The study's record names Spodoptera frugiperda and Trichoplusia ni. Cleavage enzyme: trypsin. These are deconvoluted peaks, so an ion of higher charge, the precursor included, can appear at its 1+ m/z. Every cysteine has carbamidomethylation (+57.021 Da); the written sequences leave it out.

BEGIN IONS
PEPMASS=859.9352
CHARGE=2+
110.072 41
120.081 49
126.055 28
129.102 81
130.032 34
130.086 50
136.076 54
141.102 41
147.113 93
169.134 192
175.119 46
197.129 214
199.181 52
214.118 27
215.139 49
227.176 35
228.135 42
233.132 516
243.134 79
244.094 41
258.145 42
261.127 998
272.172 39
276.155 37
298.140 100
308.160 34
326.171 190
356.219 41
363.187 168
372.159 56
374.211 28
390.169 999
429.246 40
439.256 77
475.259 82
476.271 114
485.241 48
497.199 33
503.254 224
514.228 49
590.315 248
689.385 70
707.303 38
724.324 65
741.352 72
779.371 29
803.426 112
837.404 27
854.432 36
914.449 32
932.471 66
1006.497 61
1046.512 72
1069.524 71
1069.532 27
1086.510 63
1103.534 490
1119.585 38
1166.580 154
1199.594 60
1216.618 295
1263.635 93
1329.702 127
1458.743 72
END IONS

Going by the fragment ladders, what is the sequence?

In neutral form, the 2+ precursor at m/z 859.9352 has a mass of 1717.856 Da.

Reading the y ions from the C-terminus, with water plus a proton (19.018) as the start:
y1 147.113: +128.095 = K
y2 276.155: +129.042 = E
y3 363.187: +87.032 = S
y4 476.271: +113.084 = L/I
y5 590.315: +114.044 = N
y6 689.385: +99.070 = V
y7 803.426: +114.041 = N
y8 932.471: +129.045 = E
y9 1046.512: +114.041 = N
y10 1103.534: +57.022 = G
y11 1216.618: +113.084 = L/I
y12 1329.702: +113.084 = L/I
y13 1458.743: +129.041 = E
Going from the last y ion to the whole peptide (MH+): 260.12 = tentatively L/I + M(+15.99), or P + Y, order unknown

For the b series, read from the N-terminus and start from a proton (1.007):
b2 261.127: +260.120 = tentatively L/I + M(+15.99), or P + Y, order unknown
b3 390.169: +129.042 = E
b4 503.254: +113.085 = L/I

Partial sequence: [260.120]ELLGNENVNLSEK. L stands for leucine or isoleucine, which have the same mass.

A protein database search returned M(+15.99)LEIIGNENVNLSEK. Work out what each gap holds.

260.120: M(+15.99)L, 260.119 by calculation
Calculated mass 1717.856 Da; observed 1717.856 Da.

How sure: 0.99
Fragment ions: 390.169: b3; 261.127: b2; 233.132: a2; 1103.534: y10; 1216.618: y11; 590.315: y5; 503.254: b4; 197.129: b2-CH4SO; 326.171: b3-CH4SO; 363.187: y3; 1329.702: y12; 476.271: y4; 803.426: y7; 147.113: y1; 475.259: a4; 129.102: y1-H2O; 243.134: internal LE; 439.256: b4-CH4SO; 1046.512: y9; 1458.743: y13; 689.385: y6; 932.471: y8; 1086.510: y10-NH3; 1199.594: y11-NH3; 372.159: b3-H2O; 199.181: internal II-CO; 130.086: y1-NH3; 215.139: internal LE-CO; 485.241: b4-H2O; 228.135: internal NL; 258.145: y2-H2O; 356.219: internal LEI; 244.094: internal NE; 276.155: y2; 227.176: internal II; 214.118: internal NV